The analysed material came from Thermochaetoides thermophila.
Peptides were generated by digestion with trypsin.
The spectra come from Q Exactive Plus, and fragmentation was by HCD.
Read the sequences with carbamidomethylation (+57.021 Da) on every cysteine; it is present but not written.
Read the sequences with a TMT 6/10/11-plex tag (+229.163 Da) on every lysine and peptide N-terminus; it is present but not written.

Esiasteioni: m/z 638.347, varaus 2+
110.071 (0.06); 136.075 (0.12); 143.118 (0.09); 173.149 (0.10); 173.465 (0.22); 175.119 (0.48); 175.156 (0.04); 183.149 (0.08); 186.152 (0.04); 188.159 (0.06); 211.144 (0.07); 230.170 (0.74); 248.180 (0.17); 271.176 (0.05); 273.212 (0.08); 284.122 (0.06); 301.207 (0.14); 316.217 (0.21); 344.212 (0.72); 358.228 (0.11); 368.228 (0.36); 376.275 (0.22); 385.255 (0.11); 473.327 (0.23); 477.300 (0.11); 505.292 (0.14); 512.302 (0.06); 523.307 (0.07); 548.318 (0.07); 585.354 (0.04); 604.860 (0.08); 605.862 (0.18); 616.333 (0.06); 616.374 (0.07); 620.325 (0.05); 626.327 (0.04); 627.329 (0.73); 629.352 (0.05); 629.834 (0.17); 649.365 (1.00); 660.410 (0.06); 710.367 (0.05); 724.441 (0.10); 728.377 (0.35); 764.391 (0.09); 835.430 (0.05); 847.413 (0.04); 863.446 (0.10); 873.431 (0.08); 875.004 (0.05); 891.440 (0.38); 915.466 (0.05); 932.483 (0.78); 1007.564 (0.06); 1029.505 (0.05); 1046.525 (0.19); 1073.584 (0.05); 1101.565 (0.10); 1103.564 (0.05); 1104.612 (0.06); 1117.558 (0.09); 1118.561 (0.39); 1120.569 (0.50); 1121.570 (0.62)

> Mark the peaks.
136.08: imm Y; 175.12: y1; 183.15: internal PL-CO; 211.14: internal PL; 230.17: cleaved tag; 271.18: y2-NH3; 284.12: internal PAD; 316.22: a1; 344.21: b1; 368.23: y3-NH3; 385.26: y3; 512.30: b3; 548.32: y4; 627.33: b4; 629.83: precursor-NH3^2; 649.37: y5; 710.37: b5-H2O; 728.38: b5; 764.39: y6; 835.43: y7; 863.45: a6; 873.43: b6-H2O; 891.44: b6; 932.48: y8

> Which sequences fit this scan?
NPADTYPLR
Certainty: very high

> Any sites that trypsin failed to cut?
Zero missed sites.

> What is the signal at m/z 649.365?
The peak at m/z 649.365 belongs to y5, i.e. the last 5 residues (TYPLR), charge 1+.